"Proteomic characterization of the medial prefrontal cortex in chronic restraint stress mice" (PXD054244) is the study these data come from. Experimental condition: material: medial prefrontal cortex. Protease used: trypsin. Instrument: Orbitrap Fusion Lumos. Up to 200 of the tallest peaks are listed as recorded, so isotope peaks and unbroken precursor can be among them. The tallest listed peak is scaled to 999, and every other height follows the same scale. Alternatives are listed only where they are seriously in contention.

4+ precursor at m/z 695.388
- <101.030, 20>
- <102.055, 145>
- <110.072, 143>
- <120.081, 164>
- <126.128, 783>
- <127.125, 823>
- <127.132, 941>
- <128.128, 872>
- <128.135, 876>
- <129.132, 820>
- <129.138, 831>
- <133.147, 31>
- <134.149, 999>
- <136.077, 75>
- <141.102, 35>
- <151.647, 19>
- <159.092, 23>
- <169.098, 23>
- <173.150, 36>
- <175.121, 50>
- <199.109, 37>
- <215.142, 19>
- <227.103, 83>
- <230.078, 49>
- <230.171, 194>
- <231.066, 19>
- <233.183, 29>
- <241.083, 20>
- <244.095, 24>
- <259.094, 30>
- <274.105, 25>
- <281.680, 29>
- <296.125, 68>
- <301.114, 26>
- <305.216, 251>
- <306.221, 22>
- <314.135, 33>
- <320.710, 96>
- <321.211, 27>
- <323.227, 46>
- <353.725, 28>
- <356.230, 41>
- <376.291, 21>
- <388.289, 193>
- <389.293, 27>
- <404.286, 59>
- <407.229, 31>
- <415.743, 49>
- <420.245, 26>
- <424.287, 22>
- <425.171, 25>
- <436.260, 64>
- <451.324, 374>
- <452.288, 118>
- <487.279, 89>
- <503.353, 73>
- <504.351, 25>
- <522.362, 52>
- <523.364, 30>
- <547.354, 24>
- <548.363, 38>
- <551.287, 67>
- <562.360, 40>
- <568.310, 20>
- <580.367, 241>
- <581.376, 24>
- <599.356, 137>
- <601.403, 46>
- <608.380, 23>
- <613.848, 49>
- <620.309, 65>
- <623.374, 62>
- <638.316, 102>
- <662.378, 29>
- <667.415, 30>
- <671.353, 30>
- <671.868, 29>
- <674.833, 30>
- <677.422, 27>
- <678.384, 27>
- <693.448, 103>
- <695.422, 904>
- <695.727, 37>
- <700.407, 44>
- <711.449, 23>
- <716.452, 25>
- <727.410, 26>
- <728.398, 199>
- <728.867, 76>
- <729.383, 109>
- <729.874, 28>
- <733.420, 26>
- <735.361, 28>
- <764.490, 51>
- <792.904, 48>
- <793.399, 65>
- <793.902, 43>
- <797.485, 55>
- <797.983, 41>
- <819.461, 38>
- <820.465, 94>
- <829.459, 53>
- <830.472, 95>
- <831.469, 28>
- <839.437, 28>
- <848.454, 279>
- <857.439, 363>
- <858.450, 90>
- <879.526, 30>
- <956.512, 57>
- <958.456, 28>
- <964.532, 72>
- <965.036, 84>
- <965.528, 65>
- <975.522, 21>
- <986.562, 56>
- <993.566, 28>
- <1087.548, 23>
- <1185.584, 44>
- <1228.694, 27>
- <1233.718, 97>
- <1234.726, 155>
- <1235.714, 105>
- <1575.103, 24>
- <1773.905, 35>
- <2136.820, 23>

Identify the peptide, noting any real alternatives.
  (tmtpro)-FFEEVNDPAK(tmtpro)NDALEK(tmtpro)	almost certain

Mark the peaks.
451.324 (y(1) +K(tmtpro)) | 580.367 (y(2) +E) | 693.448 (y(3) +L) | 764.490 (y(4) +A) | 993.566 (y(6) +ND) | 797.485 (y(9)++ +PAK(tmtpro)) | 452.288 (b(1) +(tmtpro)-F) | 599.356 (b(2) +F) | 728.398 (b(3) +E) | 857.439 (b(4) +E) | 956.512 (b(5) +V) | 1185.584 (b(7) +ND) | 562.360 (y(2)-H2O) | 281.680 (y(2)-H2O++) | 839.437 (b(4)-H2O) | 424.287 (a(1)) | 700.407 (a(3)) | 301.114 (int(NDA)) | 601.403 (int(PAK(tmtpro))) | 733.420 (int(AK(tmtpro)ND)) | 830.472 (int(PAK(tmtpro)ND)) | 102.055 (immonium E) | 120.081 (immonium F) | 305.216 (tag ion) | 126.128 (tag reporter) | 127.125 (tag reporter) | 127.132 (tag reporter) | 128.128 (tag reporter) | 128.135 (tag reporter) | 129.132 (tag reporter) | 129.138 (tag reporter) | 133.147 (tag reporter) | 134.149 (tag reporter) | 306.221 (tag ion iso1) | 797.983 (y(9)++ iso1) | 831.469 (int(PAK(tmtpro)ND) iso1) | 858.450 (b(4) iso1)

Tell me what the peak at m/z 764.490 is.
That peak, m/z 764.490, is y(4): the last 4 residues (ALEK), charge 1+.